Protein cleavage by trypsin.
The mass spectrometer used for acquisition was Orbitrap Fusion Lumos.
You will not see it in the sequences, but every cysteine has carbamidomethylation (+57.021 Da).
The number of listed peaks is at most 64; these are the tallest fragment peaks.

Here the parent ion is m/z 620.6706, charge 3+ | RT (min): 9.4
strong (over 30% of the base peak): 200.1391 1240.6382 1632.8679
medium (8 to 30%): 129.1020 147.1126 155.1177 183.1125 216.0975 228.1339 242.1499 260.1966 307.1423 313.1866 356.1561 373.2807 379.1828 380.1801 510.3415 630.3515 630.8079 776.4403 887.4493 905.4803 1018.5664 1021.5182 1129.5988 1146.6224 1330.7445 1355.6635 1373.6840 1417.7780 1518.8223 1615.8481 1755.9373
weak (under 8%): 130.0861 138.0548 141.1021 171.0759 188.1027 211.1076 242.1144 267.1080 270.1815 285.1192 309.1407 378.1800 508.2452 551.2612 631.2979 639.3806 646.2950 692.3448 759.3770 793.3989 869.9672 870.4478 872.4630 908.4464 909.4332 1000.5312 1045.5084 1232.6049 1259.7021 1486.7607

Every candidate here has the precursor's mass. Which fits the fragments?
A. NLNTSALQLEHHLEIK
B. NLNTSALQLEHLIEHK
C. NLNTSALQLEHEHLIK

Answer C: NLNTSALQLEHEHLIK. The matched b and y ions number 14 for A, 13 for B and 16 for C.

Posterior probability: 99%
Peak labels:
y1-H2O	129.1020
y1-NH3	130.0861
y1	147.1126
int. NT-CO	188.1027
a2	200.1391
b2-NH3	211.1076
int. NT	216.0975
b2	228.1339
int. LQ	242.1499
y2	260.1966
int. EH	267.1080
int. ALQ	313.1866
y3	373.2807
y4	510.3415
y10++	630.3515
y5	639.3806
y6	776.4403
y7	905.4803
y8	1018.5664
y9-NH3	1129.5988
y9	1146.6224
y10	1259.7021
y11	1330.7445
y12	1417.7780
y13	1518.8223
y14-NH3	1615.8481
y14	1632.8679